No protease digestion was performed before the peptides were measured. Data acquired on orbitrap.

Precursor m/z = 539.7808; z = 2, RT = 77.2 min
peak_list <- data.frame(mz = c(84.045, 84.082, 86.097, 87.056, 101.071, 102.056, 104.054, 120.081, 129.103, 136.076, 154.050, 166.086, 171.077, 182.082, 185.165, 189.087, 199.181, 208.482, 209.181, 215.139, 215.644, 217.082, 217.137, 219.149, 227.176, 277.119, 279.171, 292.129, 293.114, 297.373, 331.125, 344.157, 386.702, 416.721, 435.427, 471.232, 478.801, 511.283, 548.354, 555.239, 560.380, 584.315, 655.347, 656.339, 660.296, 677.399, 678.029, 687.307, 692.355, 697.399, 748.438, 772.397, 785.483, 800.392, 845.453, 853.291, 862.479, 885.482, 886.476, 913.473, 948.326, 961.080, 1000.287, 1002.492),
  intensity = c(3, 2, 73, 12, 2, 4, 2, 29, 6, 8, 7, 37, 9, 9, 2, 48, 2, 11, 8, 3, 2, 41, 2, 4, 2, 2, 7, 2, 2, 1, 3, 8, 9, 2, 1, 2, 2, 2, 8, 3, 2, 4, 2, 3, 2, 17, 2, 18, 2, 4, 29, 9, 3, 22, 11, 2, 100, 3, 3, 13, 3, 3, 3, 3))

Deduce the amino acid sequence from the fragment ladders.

The 2+ precursor at m/z 539.7808 corresponds to a neutral mass of 1077.547 Da.

y series, read from the C-terminus, starting from water plus a proton (19.018):
y1 166.086: +147.068 = F
y2 279.171: +113.085 = L/I
y4 548.354: +269.183 = possibly L/I + R (order not shown)
y5 677.399: +129.045 = E
y6 748.438: +71.039 = A
y7 862.479: +114.041 = N
MH+ exceeds the last y ion by 216.08, corresponding to possibly C + L/I, or D + T, or E + S (order not shown)

Series: b; read from: N-terminus; start: a proton (1.007):
b2 217.082: +216.075 = possibly C + L/I, or D + T, or E + S (order not shown)
b3 331.125: +114.043 = N
b 687.307: +356.182 = residues left unassigned
b 800.392: +113.085 = L/I
b 913.473: +113.081 = L/I
End of the b ladder to MH+ - H2O: 147.07 = F

From b 687.307, y 548.354 and the neutral mass: 156.10 = R

These singly charged ions give only part of the sequence: (216.075 Da)NAERLLF. Each L may be isoleucine.

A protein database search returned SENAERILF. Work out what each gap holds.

SE accounts for the 216.075 gap (calc. 216.075).
Peptide mass: 1077.545 Da (calculated).

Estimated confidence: almost certain
Peak identities: 84.05: imm E-H2O; 86.10: imm L/I; 87.06: imm N; 102.06: imm E; 120.08: imm F; 166.09: y1; 189.09: a2; 199.18: int(IL-CO); 217.08: b2; 227.18: int(IL); 279.17: y2; 331.13: b3; 344.16: b6 2+; 471.23: int(NAER); 548.35: y4; 677.40: y5; 687.31: b6; 748.44: y6; 772.40: a7; 800.39: b7; 845.45: y7-NH3; 862.48: y7; 885.48: a8; 913.47: b8